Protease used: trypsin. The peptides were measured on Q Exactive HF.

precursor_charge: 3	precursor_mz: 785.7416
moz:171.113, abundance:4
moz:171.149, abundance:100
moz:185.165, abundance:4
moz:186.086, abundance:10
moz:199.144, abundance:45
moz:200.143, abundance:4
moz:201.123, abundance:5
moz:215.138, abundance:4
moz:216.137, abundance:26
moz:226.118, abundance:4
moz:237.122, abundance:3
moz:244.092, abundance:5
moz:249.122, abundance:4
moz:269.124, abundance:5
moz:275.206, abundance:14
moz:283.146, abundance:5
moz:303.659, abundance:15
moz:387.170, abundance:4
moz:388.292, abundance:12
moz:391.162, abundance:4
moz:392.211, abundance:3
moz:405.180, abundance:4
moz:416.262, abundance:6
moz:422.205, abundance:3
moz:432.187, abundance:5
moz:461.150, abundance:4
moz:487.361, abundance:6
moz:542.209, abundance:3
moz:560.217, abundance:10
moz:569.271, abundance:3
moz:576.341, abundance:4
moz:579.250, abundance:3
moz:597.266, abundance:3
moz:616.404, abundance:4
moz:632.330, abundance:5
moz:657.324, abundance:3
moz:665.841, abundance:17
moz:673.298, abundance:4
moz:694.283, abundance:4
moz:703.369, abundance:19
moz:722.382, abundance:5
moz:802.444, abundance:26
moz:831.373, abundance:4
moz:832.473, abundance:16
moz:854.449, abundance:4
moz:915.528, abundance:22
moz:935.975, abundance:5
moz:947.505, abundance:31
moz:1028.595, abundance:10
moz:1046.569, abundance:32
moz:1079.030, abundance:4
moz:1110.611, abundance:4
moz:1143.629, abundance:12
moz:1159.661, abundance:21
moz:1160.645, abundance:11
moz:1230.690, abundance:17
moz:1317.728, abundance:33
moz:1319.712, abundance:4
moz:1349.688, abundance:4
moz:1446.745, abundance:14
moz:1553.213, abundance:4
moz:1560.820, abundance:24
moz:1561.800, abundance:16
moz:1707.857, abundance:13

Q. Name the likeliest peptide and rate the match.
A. VVAGGTYFNESALVDSEEVIKK
Certainty: near certain, 99%

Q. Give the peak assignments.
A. 171.113 internal VA, 171.149 a2, 186.086 internal AGG, 199.144 b2, 244.092 internal NE, 275.206 y2, 388.292 y3, 391.162 internal FNE, 461.150 internal DSEE, 487.361 y4, 616.404 y5, 832.473 y7, 854.449 y15 2+, 935.975 y16 2+, 947.505 y8, 1046.569 y9, 1079.030 y20 2+, 1159.661 y10, 1230.690 y11, 1317.728 y12, 1446.745 y13, 1560.820 y14, 1707.857 y15

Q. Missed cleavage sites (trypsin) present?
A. Total missed: 1 (after K21).

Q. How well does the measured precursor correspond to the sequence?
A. By calculation the m/z is 785.7408, which means an error of +1.0 ppm.

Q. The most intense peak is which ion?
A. What appears at m/z 171.149 is a2, namely the first 2 residues (VV), charge 1+, minus CO.

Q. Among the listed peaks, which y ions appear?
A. y2, y3, y4, y5, y7, y8, y9, y10, y11, y12, y13, y14, y15, y16 and y20.